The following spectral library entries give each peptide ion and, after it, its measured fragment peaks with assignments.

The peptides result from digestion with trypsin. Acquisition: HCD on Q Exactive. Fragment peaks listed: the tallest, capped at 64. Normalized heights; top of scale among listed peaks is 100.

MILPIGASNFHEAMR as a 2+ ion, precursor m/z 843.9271
120.081;6[imm F] 129.103;5 130.086;5 147.113;8 172.115;17 175.119;10[y1]
181.097;13 183.149;56[internal-LP-CO] 200.103;3 211.144;18[internal-LP] 217.137;100[a2] 226.119;12
229.100;3 235.119;4 236.103;4 245.096;7 245.132;65[b2] 258.109;3
262.140;17 264.098;4 268.166;14[internal-PIG] 291.145;4 297.156;5 306.159;3[y2]
309.156;8 311.208;5 339.203;8[internal-PIGA] 342.184;4 355.143;4 358.216;5[b3]
361.208;10 373.154;9 377.197;13[y3] 380.192;3 422.167;3 444.191;5[y7-NH3^2+]
455.269;3[b4] 496.224;7[y8^2+] 506.240;12[y4] 549.271;10 560.254;26[y10^2+] 616.796;12[y11^2+]
620.307;7 621.788;3 643.299;13[y5] 656.816;6[y12-NH3^2+] 665.323;41[y12^2+] 721.865;7[y13^2+]
751.351;4 790.366;7[y6] 811.371;4 811.871;4 880.392;4 904.409;6[y7]
991.440;21[y8] 1008.450;3 1062.479;8[y9] 1119.501;43[y10] 1155.522;4 1232.586;11[y11]
1242.554;5 1312.623;4 1313.593;5 1329.639;39[y12]
Confidence: firm

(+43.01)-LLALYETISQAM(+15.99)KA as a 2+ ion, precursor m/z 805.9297
120.081;4 129.102;28[a1] 136.076;9[imm Y] 138.055;3 147.113;1 157.097;36[b1]
157.134;3[internal-LA-CO] 184.073;2 185.129;5[internal-LA] 199.181;3 201.123;4[y2-NH3] 212.139;3
213.087;2 215.139;2[internal-TI] 216.098;3[internal-SQ] 218.150;14[y2] 219.080;5[internal-AM(+15.99)] 227.175;5
228.134;2 242.186;4[a2] 249.160;3[internal-LY-CO] 265.118;2[internal-YE-CO] 270.181;95[b2] 276.138;7[internal-M(+15.99)K]
277.155;3[internal-LY] 283.176;2 287.135;4[internal-SQA] 293.113;4[internal-YE] 298.212;6[internal-LAL] 301.187;3[y3-CH4SO]
341.218;100[b3] 347.175;3[y3-H2O] 365.185;8[y3] 370.171;2 372.224;3[y4-CH4SO] 376.150;2[internal-YET-H2O]
394.161;2[internal-YET] 406.196;1[internal-LYE] 434.170;3[internal-SQAM(+15.99)] 436.223;8[y4] 454.302;25[b4] 482.272;1
483.255;3 489.234;2[y9-NH3^2+] 547.252;3[y5-NH3] 560.272;1 562.266;2 564.281;3[y5]
587.315;8[y6-CH4SO] 612.299;1 617.366;4[b5] 651.313;11[y6] 673.358;2 700.399;2[y7-CH4SO]
764.397;3[y7] 801.445;4[y8-CH4SO] 829.448;2[b7-H2O] 865.445;4[y8] 930.488;4[y9-CH4SO] 994.486;3[y9]
1093.553;6[y10-CH4SO] 1157.550;5[y10] 1206.639;2[y11-CH4SO] 1270.630;2[y11]
Confidence: good